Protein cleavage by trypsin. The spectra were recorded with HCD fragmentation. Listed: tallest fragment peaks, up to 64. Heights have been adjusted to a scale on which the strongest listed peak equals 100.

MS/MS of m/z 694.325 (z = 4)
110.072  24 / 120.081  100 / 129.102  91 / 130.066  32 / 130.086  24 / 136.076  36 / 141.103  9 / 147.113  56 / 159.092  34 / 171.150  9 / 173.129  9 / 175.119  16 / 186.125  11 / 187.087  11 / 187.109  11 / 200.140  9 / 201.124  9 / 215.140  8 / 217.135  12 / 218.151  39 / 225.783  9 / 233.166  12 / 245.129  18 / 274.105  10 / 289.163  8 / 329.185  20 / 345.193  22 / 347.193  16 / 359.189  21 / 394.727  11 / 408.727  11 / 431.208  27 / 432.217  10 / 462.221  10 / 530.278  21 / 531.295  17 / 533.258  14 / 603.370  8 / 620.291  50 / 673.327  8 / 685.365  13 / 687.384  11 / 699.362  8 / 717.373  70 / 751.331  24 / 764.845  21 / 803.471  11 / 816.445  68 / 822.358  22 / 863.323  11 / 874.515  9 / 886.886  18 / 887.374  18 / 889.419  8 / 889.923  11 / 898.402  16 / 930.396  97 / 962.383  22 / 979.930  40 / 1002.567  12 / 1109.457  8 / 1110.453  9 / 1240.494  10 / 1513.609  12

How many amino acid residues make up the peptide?
It contains 24 residues.

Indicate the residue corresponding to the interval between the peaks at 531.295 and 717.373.
The gap equals 186.078 and corresponds to tryptophan (W), which has a residue mass of 186.079.

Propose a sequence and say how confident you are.
TGKPFWVVSEDMERDVFMSADEAK
Estimated confidence: confident

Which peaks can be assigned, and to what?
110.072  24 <?> / 120.081  100 <immonium F> / 129.102  91 <y1-18> / 130.066  32 <?> / 130.086  24 <y1-17> / 136.076  36 <?> / 141.103  9 <?> / 147.113  56 <y1> / 159.092  34 <immonium W> / 171.150  9 <?> / 173.129  9 <?> / 175.119  16 <?> / 186.125  11 <int. GK> / 187.087  11 <?> / 187.109  11 <int. VS> / 200.140  9 <y2-18> / 201.124  9 <y2-17> / 215.140  8 <?> / 217.135  12 <int. PF-28> / 218.151  39 <y2> / 225.783  9 <?> / 233.166  12 <?> / 245.129  18 <int. PF> / 274.105  10 <int. SAD> / 289.163  8 <?> / 329.185  20 <y3-18> / 345.193  22 <?> / 347.193  16 <y3> / 359.189  21 <b6^2> / 394.727  11 <?> / 408.727  11 <b7^2> / 431.208  27 <int. PFW> / 432.217  10 <?> / 462.221  10 <y4> / 530.278  21 <int. PFWV> / 531.295  17 <b5> / 533.258  14 <y5> / 603.370  8 <?> / 620.291  50 <y6> / 673.327  8 <?> / 685.365  13 <?> / 687.384  11 <?> / 699.362  8 <b6-18> / 717.373  70 <b6> / 751.331  24 <y7> / 764.845  21 <y13^2> / 803.471  11 <?> / 816.445  68 <b7> / 822.358  22 <y14^2> / 863.323  11 <?> / 874.515  9 <?> / 886.886  18 <y15^2> / 887.374  18 <?> / 889.419  8 <b15^2> / 889.923  11 <b15^2+i> / 898.402  16 <y8> / 930.396  97 <y16^2> / 962.383  22 <?> / 979.930  40 <y17^2> / 1002.567  12 <?> / 1109.457  8 <?> / 1110.453  9 <?> / 1240.494  10 <?> / 1513.609  12 <?>

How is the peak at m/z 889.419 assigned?
It is b15^2 at m/z 889.419: the first 15 residues (TGKPFWVVSEDMERD), charge 2+.

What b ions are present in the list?
b5, b6, b7 and b15.